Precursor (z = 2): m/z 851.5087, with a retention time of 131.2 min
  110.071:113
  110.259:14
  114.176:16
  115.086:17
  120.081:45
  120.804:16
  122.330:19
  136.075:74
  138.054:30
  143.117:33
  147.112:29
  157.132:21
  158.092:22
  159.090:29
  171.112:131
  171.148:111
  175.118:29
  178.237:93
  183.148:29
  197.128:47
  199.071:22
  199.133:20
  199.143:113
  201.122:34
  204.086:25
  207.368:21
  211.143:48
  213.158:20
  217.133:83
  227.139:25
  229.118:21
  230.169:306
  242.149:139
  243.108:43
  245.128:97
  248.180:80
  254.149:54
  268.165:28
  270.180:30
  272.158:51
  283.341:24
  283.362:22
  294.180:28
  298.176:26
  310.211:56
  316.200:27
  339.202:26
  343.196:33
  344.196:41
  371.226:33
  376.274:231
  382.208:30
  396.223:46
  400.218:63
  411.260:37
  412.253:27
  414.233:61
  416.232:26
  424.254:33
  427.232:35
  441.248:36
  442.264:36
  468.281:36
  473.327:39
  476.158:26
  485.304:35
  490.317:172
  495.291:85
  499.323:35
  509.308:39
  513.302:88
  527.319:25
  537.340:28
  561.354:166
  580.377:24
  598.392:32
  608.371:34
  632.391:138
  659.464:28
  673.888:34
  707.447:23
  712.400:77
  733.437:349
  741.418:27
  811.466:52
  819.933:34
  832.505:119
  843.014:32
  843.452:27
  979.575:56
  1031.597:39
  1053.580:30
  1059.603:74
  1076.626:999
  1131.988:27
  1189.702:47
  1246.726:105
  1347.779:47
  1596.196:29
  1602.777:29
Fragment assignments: y1+ = 376.274, y2+ = 490.317, y3+ = 561.354, y4+ = 632.391, y5+ = 733.437, y6+ = 832.505, y7+ = 979.575, y8+ = 1076.626, y9+ = 1189.702, y10+ = 1246.726, y11+ = 1347.779, b2+ = 171.112, b3+ = 242.149, b6+ = 513.302, y8-NH3+ = 1059.603, b6-H2O+ = 495.291, b7-H2O+ = 608.371, a2+ = 143.117, a6+ = 485.304, internal LP-CO = 183.148, internal VT = 201.122, internal LP = 211.143, internal PF-CO = 217.133, internal PF = 245.128, internal LTG-H2O = 254.149, internal GLP = 268.165, internal LTG = 272.158, internal ALTG = 343.196, internal PFV = 344.196, imm F = 120.081, whole tag = 230.169
Matches: {"VAALTGLPFVTAANK[TMT6plex]": 0.99}
PTMs: a TMT 6/10/11-plex tag on K15; Calculated mass: 1701.0028 Da; Precursor error: +0.0 ppm; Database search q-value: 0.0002; Source protein: Fumarate hydratase, mitochondrial (FH, A0ABI7WHS5); Measured neutral mass: 1701.003 Da; Residues whose order the peaks leave open: V1-A2

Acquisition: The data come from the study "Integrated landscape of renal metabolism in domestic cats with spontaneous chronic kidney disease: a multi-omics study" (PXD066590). Sample origin: Felis catus. Recorded for this sample: material: kidney cortex. Protease for the digest: trypsin. Data acquired on Orbitrap Fusion Lumos.